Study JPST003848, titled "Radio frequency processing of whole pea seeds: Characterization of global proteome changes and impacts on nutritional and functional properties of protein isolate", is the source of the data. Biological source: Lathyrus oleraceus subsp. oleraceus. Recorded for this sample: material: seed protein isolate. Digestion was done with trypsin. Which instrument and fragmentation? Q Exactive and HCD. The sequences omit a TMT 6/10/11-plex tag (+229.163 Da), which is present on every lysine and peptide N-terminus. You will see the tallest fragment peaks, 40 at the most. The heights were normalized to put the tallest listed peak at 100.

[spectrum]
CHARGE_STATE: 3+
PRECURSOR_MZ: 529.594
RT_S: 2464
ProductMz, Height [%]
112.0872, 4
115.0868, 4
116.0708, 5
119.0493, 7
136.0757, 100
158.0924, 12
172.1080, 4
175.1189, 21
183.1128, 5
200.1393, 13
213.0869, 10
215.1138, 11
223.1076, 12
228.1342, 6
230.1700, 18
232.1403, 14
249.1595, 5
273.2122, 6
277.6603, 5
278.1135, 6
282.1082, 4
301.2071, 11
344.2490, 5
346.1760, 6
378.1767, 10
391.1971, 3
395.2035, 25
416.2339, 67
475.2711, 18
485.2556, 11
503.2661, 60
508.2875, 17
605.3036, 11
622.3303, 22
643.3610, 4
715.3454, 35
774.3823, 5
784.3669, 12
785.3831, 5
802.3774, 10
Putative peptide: ADSPDSYNLYGR
Confidence: confident, 99%
Chemical formula: C66[13C]4H104N17[15N]O24; Monoisotopic mass: 1585.7575 Da; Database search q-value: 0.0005; Protein: Cupin type-1 domain-containing protein (KIW84_076090, A0A9D4VX01); Location: 246-257; Order not fixed by the main ion series: P4-D5
Fragment assignments:
* 175.12 = y1
* 232.14 = y2
* 395.20 = y3
* 508.29 = y4
* 622.33 = y5
* 301.21 = b1
* 416.23 = b2
* 503.27 = b3
* 715.35 = b5
* 802.38 = b6
* 158.09 = y1-17
* 215.11 = y2-17
* 378.18 = y3-17
* 605.30 = y5-17
* 485.26 = b3-18
* 784.37 = b6-18
* 273.21 = a1
* 475.27 = a3
* 774.38 = a6
* 200.14 = internal NL-28
* 213.09 = internal PD
* 228.13 = internal NL
* 278.11 = internal YN
* 391.20 = internal YNL
* 112.09 = imm(R-17)
* 136.08 = imm(Y)
* 230.17 = intact tag